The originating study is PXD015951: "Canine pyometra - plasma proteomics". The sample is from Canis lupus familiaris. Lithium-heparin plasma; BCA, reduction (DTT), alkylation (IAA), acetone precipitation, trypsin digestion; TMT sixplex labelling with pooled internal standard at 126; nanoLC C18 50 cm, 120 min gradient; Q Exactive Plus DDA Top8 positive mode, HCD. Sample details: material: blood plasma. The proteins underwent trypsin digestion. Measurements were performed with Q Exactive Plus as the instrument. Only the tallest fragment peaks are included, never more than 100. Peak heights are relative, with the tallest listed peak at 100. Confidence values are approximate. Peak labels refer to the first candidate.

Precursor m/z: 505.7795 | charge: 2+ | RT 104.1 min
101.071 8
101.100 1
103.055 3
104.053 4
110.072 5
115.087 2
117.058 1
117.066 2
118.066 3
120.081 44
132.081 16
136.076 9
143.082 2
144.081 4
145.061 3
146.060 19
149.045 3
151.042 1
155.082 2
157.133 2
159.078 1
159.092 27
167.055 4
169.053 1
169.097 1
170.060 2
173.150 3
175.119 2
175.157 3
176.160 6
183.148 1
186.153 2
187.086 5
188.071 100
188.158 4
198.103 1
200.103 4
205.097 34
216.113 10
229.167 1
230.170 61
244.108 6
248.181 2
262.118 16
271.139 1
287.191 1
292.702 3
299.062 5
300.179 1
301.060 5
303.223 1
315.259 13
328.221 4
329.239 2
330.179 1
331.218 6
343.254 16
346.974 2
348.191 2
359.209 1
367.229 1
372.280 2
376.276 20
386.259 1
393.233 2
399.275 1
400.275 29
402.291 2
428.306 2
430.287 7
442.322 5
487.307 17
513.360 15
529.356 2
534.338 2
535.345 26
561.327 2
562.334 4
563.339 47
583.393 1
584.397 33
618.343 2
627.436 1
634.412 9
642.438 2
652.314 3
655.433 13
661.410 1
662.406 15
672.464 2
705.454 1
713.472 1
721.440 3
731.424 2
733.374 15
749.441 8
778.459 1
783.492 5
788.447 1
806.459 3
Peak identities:
y1	205.097
y2	262.118
b1	343.254
b2	400.275
b3	563.339
b4	662.406
b5	749.441
b6	806.459
y1-H2O	187.086
y2-H2O	244.108
b5-H2O	731.424
b6-H2O	788.447
a1	315.259
a2	372.280
a3	535.345
a4	634.412
a5	721.440
Y immonium	136.076
W immonium	159.092
cleaved tag	230.170
Likeliest peptide: (tmt)-IGYVSGW [0.98]
PTMs: a TMT 6/10/11-plex tag on the N-terminus | Chemical formula: C46[13C]4H72N9[15N]O12 | Monoisotopic mass: 1009.5436 Da | Neutral mass: 1009.544 Da | Specificity: one end was not made by the enzyme | Order not shown by the fragments: none